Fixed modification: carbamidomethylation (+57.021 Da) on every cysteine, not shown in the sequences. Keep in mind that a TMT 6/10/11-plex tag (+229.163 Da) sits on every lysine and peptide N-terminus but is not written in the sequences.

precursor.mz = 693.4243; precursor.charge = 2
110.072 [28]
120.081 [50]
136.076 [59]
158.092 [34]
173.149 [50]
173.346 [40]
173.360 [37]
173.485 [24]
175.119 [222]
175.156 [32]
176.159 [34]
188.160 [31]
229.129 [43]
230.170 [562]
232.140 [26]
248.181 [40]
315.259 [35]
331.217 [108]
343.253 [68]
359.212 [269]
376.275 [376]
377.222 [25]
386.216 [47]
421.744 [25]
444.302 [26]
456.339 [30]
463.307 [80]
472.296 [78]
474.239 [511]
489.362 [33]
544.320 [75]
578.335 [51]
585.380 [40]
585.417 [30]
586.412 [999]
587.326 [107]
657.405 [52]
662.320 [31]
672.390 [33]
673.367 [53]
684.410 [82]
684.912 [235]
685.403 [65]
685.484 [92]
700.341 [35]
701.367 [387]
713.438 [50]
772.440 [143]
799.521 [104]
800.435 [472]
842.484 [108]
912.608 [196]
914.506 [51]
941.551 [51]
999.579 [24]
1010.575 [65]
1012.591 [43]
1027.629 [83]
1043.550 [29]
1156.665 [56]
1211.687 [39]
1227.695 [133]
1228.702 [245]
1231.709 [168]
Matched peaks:
376.28	y1
489.36	y2
586.41	y3
685.48	y4
799.52	y5
912.61	y6
1027.63	y7
359.21	b1
474.24	b2
587.33	b3
701.37	b4
800.44	b5
1010.58	b7
331.22	a1
673.37	a4
772.44	a5
684.41	precursor-H2O++
684.91	precursor-NH3++
230.17	tag ion
Sequence: EDLNVPLK [very strong]
Modified residues: only the fixed ones | Molecular formula: C57[13C]8H110N12[15N]2O18 | Calculated mass: 1384.8332 Da | Precursor mass error: +0.6 ppm | Matched intensity: 65% | Order taken from the database: none

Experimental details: The sample derives from Oceanidesulfovibrio marinus. The sample: run type: fraction series; strain: CS1; material: cells. The digest was prepared with trypsin. Mass spectrometer: Q Exactive Plus. Fragmentation method: HCD.